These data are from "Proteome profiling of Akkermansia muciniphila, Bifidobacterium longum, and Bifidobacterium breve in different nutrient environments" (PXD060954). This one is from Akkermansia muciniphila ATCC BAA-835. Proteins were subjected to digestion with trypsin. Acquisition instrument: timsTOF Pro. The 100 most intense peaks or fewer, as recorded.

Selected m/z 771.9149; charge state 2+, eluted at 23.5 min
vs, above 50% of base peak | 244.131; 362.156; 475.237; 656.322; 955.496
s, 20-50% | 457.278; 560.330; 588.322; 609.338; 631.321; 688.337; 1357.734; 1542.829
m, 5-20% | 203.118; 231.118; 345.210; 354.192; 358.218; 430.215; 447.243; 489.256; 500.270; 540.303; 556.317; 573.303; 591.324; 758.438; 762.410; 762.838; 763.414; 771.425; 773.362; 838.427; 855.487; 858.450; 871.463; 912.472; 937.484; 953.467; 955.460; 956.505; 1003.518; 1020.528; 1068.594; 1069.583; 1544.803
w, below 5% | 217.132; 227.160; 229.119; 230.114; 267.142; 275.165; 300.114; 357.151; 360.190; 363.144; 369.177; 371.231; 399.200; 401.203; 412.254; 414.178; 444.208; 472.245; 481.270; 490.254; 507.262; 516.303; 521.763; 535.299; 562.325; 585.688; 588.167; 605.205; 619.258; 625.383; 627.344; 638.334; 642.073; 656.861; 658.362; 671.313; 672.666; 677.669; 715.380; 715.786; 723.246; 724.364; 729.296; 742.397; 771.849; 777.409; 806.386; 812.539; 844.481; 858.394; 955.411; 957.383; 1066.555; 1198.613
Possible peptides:
1. MVMLLPGIGPGMAQK (prob. 0.99)
Mods: none; Explained intensity: 42%; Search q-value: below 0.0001; Order taken from the database: M1-V2, P10-G11, M12-K15
Explained peaks: 955.496 y10, 475.237 b4, 362.156 b3, 588.322 b5, 688.337 y7, 560.330 a5, 631.321 y6, 956.505 y10 iso1, 447.243 a4, 858.450 y9, 358.218 MLL internal, 231.118 b2, 203.118 a2, 855.487 b8, 1068.594 y11, 1066.555 b11, 742.397 b7, 656.861 y13++, 671.313 y7-NH3